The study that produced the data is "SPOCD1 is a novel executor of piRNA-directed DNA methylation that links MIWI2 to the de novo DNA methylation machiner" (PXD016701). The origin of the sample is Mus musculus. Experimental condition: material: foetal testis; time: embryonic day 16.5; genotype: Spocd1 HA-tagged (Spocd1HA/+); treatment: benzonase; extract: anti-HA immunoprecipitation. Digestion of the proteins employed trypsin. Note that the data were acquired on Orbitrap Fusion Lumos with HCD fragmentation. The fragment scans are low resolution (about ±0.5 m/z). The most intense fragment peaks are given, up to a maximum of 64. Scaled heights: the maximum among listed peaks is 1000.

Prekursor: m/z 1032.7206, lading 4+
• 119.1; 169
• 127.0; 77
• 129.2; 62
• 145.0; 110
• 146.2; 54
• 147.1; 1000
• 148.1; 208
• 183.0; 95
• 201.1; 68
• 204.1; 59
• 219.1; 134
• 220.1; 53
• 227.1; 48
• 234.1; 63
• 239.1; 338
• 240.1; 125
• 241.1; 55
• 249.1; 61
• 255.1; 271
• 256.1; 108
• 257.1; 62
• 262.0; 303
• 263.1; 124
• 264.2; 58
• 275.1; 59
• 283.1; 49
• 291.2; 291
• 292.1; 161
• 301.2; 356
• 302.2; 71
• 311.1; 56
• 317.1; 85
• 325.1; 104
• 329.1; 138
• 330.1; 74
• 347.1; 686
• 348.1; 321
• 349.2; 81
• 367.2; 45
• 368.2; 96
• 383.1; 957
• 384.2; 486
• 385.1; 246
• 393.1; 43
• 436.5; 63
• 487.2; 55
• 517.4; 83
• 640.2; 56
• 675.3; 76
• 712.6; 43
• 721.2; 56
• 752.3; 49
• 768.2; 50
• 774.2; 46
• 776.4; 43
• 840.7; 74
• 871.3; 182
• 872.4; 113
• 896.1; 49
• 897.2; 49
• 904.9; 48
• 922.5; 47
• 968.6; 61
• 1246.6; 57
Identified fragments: {"129.2": "y1-H2O", "147.1": "y1", "204.1": "y2", "234.1": "a2", "262.0": "b2", "283.1": "y3-H2O", "301.2": "y3", "393.1": "b3", "487.2": "y4", "675.3": "y6", "776.4": "y13(2+)"}
Top candidate: TC[Carbamidomethyl]MSEETSNQKQQQQQQQQQQQQQQQHVTSWPGK (90%)
Modifications: carbamidomethylation on C2
Elemental formula: C166H263N57O63S2
Calculated monoisotopic mass: 4126.8570 Da
Share of listed intensity explained: 22%
Protein: Vascular endothelial zinc finger 1 (Vezf1, Q9Z162)
Organism: Mus musculus